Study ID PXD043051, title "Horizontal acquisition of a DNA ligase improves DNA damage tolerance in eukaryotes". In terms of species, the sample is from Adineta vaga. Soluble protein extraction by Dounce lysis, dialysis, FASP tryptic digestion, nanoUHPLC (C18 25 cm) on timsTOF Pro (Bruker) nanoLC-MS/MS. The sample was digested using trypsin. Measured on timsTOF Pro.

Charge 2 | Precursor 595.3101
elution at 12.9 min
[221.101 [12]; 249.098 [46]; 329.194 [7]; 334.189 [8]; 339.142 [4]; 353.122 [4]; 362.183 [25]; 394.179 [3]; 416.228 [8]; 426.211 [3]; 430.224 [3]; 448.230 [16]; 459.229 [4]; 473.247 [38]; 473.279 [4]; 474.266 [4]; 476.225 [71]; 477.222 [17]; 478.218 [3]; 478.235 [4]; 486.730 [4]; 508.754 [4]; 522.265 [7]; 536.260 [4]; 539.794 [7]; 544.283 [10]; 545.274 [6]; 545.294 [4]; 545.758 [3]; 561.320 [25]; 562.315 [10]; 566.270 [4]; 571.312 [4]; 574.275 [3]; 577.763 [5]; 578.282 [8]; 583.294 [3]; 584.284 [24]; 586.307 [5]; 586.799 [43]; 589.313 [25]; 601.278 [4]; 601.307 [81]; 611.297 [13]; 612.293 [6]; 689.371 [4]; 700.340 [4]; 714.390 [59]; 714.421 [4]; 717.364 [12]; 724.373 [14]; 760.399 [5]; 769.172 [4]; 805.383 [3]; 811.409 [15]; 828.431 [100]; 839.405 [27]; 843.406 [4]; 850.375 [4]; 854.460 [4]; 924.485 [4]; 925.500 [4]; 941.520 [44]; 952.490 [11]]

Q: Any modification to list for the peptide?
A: Yes, the following: cyclisation to pyroglutamate on the N-terminus.

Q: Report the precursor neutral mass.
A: The m/z less the proton mass (1.00728), all multiplied by 2, is 1188.606 Da.

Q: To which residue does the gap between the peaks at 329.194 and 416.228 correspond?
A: Subtraction gives 87.034, which matches the residue mass of serine (S) (87.032).

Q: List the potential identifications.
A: (-18.01)-EHLNIQGSGPR (prob. 90%)

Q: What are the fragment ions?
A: 329.194 y3, 416.228 y4, 473.247 y5, 601.307 y6, 714.390 y7, 828.431 y8, 941.520 y9, 539.794 y10^2+, 249.098 b2, 362.183 b3, 476.225 b4, 589.313 b5, 717.364 b6, 583.294 y6-18, 584.284 y6-17, 811.409 y8-17, 924.485 y9-17, 700.340 b6-17, 843.406 b8-18, 221.101 a2, 334.189 a3, 448.230 a4, 689.371 a6, 586.307 parent-18^2+, 586.799 parent-17^2+

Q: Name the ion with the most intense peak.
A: Ion y8 is the peak at m/z 828.431: the last 8 residues (NIQGSGPR), charge 1+.

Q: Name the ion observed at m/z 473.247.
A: What appears at m/z 473.247 is y5, namely the last 5 residues (GSGPR), charge 1+.

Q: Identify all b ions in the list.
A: b2, b3, b4, b5 and b6.